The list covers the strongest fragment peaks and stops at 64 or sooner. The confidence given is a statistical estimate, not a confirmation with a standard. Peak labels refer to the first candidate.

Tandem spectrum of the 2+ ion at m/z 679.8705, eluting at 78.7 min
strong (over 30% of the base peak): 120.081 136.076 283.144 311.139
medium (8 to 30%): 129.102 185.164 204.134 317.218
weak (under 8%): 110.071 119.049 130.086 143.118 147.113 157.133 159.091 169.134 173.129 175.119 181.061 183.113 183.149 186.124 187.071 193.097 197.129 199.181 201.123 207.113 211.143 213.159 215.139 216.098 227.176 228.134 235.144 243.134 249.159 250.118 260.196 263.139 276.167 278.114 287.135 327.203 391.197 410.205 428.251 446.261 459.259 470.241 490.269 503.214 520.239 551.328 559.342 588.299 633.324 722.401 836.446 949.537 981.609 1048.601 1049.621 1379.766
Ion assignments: 120.081 (immonium F), 129.102 (y(1)-18), 130.086 (y(1)-17), 136.076 (immonium Y), 147.113 (y(1)), 185.164 (internal-VI-28), 186.124 (y(2)-18), 204.134 (y(2)), 213.159 (internal-VI), 215.139 (internal-LE-28), 228.134 (internal-IN), 235.144 (internal-YV-28), 243.134 (internal-LE), 250.118 (internal-NY-28), 263.139 (internal-YV), 278.114 (internal-NY), 283.144 (a(2)), 311.139 (b(2)), 317.218 (y(3)), 327.203 (internal-VIN), 391.197 (internal-INY), 410.205 (b(3)), 428.251 (y(4)-18), 446.261 (y(4)), 490.269 (internal-YVIN), 520.239 (internal-NYLE), 559.342 (y(5)), 722.401 (y(6)), 836.446 (y(7)), 949.537 (y(8)), 1048.601 (y(9))
Sequences that fit:
* FYVINYLELGK [0.99]
Mods: none
Elemental formula: C67H99N13O17
Mass error: -1.3 ppm
Explained intensity: 85%
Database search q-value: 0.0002
Protein's organism: Homo sapiens
Neutral mass: 1357.726 Da

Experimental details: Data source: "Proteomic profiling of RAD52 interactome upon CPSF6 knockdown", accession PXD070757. The sample originates from Homo sapiens. Sample conditions: strain: HEK293T; material: cells; genotype: control shRNA; treatment: RAD52-FLAG bait; extract: anti-FLAG immunoprecipitation. Cleaved with trypsin. Fragmentation was carried out by HCD, with Q Exactive as the instrument.